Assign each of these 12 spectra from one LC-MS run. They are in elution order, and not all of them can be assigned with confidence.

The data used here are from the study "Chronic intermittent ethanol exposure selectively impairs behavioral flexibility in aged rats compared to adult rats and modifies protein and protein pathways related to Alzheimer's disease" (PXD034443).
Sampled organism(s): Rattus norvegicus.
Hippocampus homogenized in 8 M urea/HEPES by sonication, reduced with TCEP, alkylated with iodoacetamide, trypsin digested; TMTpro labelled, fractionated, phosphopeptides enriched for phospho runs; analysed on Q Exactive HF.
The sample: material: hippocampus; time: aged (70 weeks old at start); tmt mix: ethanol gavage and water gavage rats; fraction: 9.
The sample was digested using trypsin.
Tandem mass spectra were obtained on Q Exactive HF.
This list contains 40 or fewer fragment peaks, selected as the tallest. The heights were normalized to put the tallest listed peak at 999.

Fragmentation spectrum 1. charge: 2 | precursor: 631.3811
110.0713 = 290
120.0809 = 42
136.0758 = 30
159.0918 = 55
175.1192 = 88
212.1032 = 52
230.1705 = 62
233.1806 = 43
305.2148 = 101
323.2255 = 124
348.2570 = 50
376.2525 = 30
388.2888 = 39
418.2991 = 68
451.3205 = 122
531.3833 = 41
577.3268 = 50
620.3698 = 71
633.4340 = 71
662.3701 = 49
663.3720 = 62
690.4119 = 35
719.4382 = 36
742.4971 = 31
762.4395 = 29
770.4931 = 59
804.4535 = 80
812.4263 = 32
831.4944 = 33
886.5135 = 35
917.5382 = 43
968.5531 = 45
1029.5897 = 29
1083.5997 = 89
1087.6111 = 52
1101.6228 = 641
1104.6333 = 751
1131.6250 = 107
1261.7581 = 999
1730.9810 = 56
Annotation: y1 at 175.1192, y8 at 886.5135, b1 at 376.2525, b3 at 577.3268, b4 at 690.4119, b5 at 804.4535, b6 at 917.5382, a1 at 348.2570, p at 1261.7581, tag ion at 305.2148
First choice: (+304.21)-ASNLNLIGR (probable)
Theoretical neutral mass: 1260.7475 Da | From protein: Protein cereblon (Crbn, Q56AP7) | Position in protein: 368-376 | Order not fixed by the main ion series: S2-N3, I7-G8

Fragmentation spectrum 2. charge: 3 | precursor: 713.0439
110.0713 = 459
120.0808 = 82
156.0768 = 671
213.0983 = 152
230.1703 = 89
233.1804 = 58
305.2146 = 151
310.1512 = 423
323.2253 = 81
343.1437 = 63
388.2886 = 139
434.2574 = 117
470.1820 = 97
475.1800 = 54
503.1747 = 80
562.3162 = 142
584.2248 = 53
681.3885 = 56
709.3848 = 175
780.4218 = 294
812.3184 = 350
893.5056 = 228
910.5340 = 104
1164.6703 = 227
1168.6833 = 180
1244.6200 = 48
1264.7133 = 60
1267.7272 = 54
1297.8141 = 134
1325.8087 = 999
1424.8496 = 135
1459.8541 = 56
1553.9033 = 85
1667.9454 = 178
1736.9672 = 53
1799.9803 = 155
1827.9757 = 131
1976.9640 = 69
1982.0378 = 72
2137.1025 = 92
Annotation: y1 at 156.0768, y2 at 213.0983, y3 at 310.1512, y4 at 470.1820, y5 at 584.2248, y7 at 812.3184, y8 at 1244.6200, b1 at 434.2574, b2 at 562.3162, b3 at 709.3848, b4 at 780.4218, b5 at 893.5056, b6 at 1325.8087, b8 at 1553.9033, b9 at 1667.9454, b10 at 1827.9757, b12 at 1982.0378, a3 at 681.3885, a6 at 1297.8141, a10 at 1799.9803, internal PMN at 343.1437, internal PMNC(+57.02) at 503.1747, immonium H at 110.0713, immonium F at 120.0808, tag ion at 305.2146
First choice: (+304.21)-EQFALK(+304.21)PMNC(+57.02)PGH (confident)
Theoretical neutral mass: 2136.1105 Da | Order not fixed by the main ion series: P7-M8

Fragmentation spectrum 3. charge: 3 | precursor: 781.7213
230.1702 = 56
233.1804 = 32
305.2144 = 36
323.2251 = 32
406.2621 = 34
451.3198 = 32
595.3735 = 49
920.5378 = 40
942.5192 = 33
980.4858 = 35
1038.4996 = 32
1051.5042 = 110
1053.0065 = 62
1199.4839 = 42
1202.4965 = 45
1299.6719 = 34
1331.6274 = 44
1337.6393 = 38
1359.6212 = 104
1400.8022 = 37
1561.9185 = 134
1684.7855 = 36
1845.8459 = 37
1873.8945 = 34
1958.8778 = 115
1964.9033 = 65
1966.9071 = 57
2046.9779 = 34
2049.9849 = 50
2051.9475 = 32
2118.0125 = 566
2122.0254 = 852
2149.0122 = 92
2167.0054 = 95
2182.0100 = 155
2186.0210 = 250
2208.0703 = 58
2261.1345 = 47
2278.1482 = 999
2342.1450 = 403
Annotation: y1 at 451.3198, y3 at 595.3735, b1 at 406.2621, b6 at 980.4858, b9 at 1359.6212, y6-CH4SO at 920.5378, y9-CH4SO at 1299.6719, y14-CH4SO at 1873.8945, b12-CH4SO at 1684.7855, a9 at 1331.6274, tag ion at 305.2144
First choice: (+304.21)-TTTNEELEDM(+15.99)LESGK(+304.21) and a sodium ion in place of a proton (+21.982 Da), position not fixed by the fragments (possible)

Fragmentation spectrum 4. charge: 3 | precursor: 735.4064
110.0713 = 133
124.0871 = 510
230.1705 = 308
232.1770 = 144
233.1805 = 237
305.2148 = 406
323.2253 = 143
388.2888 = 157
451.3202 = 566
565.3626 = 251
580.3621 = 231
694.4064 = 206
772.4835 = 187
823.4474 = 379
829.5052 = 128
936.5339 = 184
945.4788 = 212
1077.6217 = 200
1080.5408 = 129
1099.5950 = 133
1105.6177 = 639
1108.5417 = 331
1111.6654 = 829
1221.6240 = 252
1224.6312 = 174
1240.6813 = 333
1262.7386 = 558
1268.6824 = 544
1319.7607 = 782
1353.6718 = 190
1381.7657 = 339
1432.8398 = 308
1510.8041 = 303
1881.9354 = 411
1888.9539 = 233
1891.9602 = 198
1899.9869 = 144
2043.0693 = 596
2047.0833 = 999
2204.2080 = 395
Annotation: y1 at 451.3202, y4²⁺ at 580.3621, y6 at 1381.7657, y7 at 1510.8041, b2 at 565.3626, b3 at 694.4064, b4 at 823.4474, p at 2204.2080, tag ion at 305.2148
First choice: (+304.21)-FLEEEAEK(+304.21)M(+15.99)K(+304.21) and a sodium ion in place of a proton (+21.982 Da), position not fixed by the fragments (probable)
From protein: Plectin (Plec, P30427) | Position in protein: 2405-2414

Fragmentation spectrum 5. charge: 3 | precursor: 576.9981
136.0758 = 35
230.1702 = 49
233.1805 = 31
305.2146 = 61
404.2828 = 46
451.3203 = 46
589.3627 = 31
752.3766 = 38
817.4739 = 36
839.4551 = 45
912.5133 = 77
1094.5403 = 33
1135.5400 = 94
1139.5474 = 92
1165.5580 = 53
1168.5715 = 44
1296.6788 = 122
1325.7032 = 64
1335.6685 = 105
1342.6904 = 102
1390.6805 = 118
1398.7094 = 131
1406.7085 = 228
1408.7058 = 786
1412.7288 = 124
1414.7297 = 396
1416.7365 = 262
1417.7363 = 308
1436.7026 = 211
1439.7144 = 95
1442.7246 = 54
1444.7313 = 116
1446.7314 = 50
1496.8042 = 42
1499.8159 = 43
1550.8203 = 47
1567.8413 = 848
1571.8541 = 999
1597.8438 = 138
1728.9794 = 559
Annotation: y1 at 451.3203, y8 at 1325.7032, b1 at 404.2828, b3 at 589.3627, b5 at 839.4551, p at 1728.9794, immonium Y at 136.0758, tag ion at 305.2146
First choice: (+304.21)-VANVELYYK(+304.21) with a sodium ion in place of a proton (+21.982 Da) (unlocalised) (unlikely)

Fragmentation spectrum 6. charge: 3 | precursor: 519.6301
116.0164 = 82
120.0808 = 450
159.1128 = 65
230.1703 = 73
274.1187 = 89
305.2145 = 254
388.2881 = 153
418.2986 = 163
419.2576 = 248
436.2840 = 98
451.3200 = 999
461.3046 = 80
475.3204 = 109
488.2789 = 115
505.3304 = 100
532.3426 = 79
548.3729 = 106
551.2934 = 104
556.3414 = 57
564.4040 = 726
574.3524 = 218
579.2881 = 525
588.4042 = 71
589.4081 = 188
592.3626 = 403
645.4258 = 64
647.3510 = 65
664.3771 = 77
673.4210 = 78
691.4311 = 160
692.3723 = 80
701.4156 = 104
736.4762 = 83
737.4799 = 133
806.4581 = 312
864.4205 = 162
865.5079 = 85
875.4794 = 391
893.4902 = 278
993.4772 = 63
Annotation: y1 at 451.3200, y2 at 564.4040, y5 at 865.5079, b1 at 419.2576, b2 at 579.2881, b3 at 692.3723, b6 at 993.4772, a2 at 551.2934, a3 at 664.3771, immonium F at 120.0808, tag ion at 305.2145
First choice: (+304.21)-NC(+57.02)IGD(-18.01)FLK(+304.21) (possible)

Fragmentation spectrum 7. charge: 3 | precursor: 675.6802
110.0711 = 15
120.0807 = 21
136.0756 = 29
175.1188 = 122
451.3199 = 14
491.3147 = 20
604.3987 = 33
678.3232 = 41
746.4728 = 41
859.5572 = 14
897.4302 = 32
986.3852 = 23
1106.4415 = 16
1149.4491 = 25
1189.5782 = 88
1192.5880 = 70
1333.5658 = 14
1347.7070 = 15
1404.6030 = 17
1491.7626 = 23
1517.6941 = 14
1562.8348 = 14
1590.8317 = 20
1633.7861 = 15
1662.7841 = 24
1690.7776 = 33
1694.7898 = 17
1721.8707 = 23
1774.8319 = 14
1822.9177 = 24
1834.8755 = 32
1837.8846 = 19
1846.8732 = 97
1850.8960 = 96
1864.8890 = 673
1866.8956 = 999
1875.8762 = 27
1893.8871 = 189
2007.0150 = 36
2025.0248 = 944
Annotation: y1 at 175.1188, y6 at 678.3232, y15 at 1633.7861, b2 at 491.3147, b3 at 604.3987, b5 at 746.4728, b6 at 859.5572, b10 at 1347.7070, b12 at 1491.7626, b13 at 1590.8317, b14 at 1721.8707, y9-NH3 at 986.3852, y10-NH3 at 1149.4491, y12-NH3 at 1333.5658, y13-NH3 at 1404.6030, y14-NH3 at 1517.6941, a13 at 1562.8348, p at 2025.0248, immonium Y at 136.0756
First choice: (+304.21)-SVLAALYSSEGSVMER, carrying a sodium ion in place of a proton (+21.982 Da) at an undetermined site (possible)

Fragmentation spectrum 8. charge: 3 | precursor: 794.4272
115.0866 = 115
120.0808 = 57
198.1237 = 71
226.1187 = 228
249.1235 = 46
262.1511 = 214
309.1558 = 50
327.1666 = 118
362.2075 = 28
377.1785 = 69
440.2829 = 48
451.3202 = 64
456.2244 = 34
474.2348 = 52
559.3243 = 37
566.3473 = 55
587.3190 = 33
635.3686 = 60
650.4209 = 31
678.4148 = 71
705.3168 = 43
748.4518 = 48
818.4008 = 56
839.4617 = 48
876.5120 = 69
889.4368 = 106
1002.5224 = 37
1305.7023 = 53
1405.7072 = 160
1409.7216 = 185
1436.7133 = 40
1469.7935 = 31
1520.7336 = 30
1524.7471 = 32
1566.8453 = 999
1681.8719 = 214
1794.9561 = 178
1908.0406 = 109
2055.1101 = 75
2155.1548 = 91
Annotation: y2 at 262.1511, y3 at 377.1785, y6 at 705.3168, y7 at 818.4008, y8 at 889.4368, y9 at 1002.5224, immonium F at 120.0808
First choice: (+304.21)-PQTFLLDPYIALNVDDSR (probable)
Theoretical neutral mass: 2380.2599 Da | From protein: Protein kinase C epsilon type (Prkce, P09216) | Position in protein: 33-50 | Order not fixed by the main ion series: P1-Y9, N13-D15, S17-R18

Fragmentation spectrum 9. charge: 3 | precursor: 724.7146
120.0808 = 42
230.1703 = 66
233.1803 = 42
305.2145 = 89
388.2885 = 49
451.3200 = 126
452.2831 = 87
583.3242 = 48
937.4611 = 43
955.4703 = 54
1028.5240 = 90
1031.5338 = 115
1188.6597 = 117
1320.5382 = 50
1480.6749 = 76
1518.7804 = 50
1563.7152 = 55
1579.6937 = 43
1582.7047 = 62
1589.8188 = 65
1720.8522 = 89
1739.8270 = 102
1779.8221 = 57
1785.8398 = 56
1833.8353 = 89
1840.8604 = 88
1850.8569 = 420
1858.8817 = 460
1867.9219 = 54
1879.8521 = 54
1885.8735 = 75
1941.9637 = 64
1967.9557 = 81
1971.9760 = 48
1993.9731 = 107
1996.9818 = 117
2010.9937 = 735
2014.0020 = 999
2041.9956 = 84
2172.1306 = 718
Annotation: y1 at 451.3200, y7 at 1188.6597, y10 at 1518.7804, y11 at 1589.8188, y12 at 1720.8522, b1 at 452.2831, b2 at 583.3242, b10 at 1480.6749, p at 2172.1306, immonium F at 120.0808, tag ion at 305.2145
First choice: (+304.21)-FMATNDLMTELQK(+304.21) with a sodium ion in place of a proton (+21.982 Da); the site is not settled (possible)

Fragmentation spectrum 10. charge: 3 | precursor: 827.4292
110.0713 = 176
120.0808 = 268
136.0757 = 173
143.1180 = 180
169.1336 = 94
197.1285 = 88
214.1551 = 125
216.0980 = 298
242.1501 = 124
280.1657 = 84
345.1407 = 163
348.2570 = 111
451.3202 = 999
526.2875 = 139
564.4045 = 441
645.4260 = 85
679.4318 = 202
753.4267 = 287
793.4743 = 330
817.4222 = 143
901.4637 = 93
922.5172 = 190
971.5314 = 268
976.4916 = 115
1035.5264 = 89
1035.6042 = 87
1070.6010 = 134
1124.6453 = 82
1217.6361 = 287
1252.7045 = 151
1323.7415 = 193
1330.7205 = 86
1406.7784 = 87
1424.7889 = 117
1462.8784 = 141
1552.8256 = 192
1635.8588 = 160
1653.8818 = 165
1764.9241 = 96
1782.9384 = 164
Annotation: y1 at 451.3202, y2 at 564.4045, y3 at 679.4318, y4 at 793.4743, y5 at 922.5172, y6 at 1035.6042, b2 at 216.0980, b3 at 345.1407, internal PV-CO at 169.1336, internal PV at 197.1285, internal PVTLD at 526.2875, immonium F at 120.0808
First choice: SQEPVTLDFLDAELENDIK(+304.21) (probable)
Theoretical neutral mass: 2479.2655 Da | From protein: Voltage-dependent calcium channel subunit alpha-2/delta-1 (Cacna2d1, P54290) | Position in protein: 533-551 | Order not fixed by the main ion series: S1-Q2, P4-E13

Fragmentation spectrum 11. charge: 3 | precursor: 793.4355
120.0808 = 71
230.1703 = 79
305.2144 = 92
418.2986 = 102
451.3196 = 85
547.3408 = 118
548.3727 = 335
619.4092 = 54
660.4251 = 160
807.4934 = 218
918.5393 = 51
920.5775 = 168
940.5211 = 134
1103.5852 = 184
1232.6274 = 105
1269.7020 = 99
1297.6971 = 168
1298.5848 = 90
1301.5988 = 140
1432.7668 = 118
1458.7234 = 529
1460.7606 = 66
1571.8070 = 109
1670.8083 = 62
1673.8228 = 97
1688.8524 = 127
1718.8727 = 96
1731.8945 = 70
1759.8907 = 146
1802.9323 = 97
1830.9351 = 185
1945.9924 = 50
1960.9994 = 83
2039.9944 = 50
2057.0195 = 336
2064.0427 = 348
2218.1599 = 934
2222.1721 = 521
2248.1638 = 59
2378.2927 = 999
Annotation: y1 at 451.3196, y2 at 548.3727, y3 at 619.4092, y6 at 918.5393, y8 at 1232.6274, y10 at 1458.7234, y11 at 1571.8070, y12 at 1718.8727, y14 at 1960.9994, b1 at 418.2986, b2 at 547.3408, b3 at 660.4251, b4 at 807.4934, b5 at 920.5775, b8 at 1297.6971, b9 at 1460.7606, b11 at 1688.8524, b12 at 1759.8907, b13 at 1830.9351, a8 at 1269.7020, a9 at 1432.7668, a12 at 1731.8945, a13 at 1802.9323, p at 2378.2927, immonium F at 120.0808, tag ion at 305.2144
First choice: (+304.21)-LELFLPEEYPMAAPK(+304.21) with a sodium ion in place of a proton (+21.982 Da) (unlocalised) (probable)

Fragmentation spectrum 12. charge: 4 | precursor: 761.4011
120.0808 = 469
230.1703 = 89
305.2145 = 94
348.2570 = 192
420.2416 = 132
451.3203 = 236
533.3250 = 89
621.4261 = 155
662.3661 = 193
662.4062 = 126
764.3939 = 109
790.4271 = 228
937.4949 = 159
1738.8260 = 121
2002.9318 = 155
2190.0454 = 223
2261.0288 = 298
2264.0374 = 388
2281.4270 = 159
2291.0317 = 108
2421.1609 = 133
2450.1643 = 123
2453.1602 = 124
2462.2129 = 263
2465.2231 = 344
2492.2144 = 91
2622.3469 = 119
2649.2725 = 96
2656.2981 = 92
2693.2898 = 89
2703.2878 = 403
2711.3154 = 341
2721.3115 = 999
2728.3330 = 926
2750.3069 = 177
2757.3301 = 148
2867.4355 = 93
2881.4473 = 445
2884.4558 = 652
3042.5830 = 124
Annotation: y1 at 451.3203, y3 at 621.4261, b1 at 420.2416, b2 at 533.3250, b3 at 662.3661, b4 at 790.4271, b5 at 937.4949, b11 at 1738.8260, p at 3042.5830, immonium F at 120.0808, tag ion at 305.2145
First choice: (+304.21)-DIEQFIEFFENPAFRPDGLK(+304.21) + a sodium ion in place of a proton (+21.982 Da) (site open) (possible)